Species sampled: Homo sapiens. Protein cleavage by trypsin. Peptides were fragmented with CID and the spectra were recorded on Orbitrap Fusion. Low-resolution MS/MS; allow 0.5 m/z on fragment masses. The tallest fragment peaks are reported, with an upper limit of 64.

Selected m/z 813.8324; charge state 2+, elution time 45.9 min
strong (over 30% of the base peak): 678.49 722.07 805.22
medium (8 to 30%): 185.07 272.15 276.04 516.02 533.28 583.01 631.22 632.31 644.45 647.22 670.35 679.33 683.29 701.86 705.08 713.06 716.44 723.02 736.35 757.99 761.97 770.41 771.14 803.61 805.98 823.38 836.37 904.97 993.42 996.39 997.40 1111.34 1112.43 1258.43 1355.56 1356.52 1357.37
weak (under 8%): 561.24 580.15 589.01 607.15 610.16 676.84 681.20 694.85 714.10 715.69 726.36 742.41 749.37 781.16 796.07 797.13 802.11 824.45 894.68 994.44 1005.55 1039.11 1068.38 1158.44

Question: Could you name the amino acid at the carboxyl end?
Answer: K, that is, lysine.

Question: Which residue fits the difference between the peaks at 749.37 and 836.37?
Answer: They sit 87.00 apart, and that matches serine (S) (residue mass 87.03).

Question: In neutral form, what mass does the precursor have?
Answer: It is 1625.650 Da, since (m/z − 1.00728) × 2 gives that value.

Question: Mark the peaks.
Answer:
* 185.07 = b(2)
* 272.15 = b(3)
* 276.04 = y(2)
* 533.28 = y(4)
* 631.22 = b(6)
* 678.49 = y(11) 2+
* 722.07 = y(12) 2+
* 749.37 = y(6)
* 770.41 = y(13) 2+
* 805.22 = precursor-H2O 2+
* 836.37 = y(7)
* 996.39 = y(8)
* 997.40 = y(8) isotope
* 1111.34 = y(9)
* 1112.43 = y(9) isotope
* 1258.43 = y(10)
* 1355.56 = y(11)

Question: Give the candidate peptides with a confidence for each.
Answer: SPSPFDC[Carbamidomethyl]STDQEEK
Match confidence: high, 99%